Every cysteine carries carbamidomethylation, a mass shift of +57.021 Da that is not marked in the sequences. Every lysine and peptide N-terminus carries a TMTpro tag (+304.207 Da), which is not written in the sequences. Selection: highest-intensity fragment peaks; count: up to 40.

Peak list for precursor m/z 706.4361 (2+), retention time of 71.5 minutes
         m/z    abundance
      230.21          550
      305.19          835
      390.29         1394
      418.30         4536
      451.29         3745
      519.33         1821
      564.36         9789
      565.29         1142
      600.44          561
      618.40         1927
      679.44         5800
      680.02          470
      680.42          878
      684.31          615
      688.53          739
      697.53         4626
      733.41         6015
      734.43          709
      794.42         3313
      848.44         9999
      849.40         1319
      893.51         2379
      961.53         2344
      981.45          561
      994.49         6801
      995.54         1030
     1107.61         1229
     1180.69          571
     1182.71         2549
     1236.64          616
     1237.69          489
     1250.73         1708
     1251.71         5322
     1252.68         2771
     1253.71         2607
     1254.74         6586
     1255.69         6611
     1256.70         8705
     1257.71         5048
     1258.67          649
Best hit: LTVDDLK - 0.99
Modified residues: only the fixed ones
Monoisotopic mass: 1410.8579 Da
Bonds covered: 6 of 6
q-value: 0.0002
Residues the ladder does not order: none
Fragment assignments: 451.29 y1; 564.36 y2; 679.44 y3; 794.42 y4; 893.51 y5; 994.49 y6; 418.30 b1; 519.33 b2; 618.40 b3; 733.41 b4; 848.44 b5; 961.53 b6; 600.44 b3-H2O; 390.29 a1; 697.53 precursor-H2O²⁺; 565.29 y2 13C; 734.43 b4 13C; 849.40 b5 13C; 995.54 y6 13C

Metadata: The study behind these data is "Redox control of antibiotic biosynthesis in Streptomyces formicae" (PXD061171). This sample is of Streptomyces formicae origin. Protein cleavage by trypsin. Instrument: Orbitrap Eclipse, CID. Fragments were measured at unit resolution, so match them within 0.5 m/z.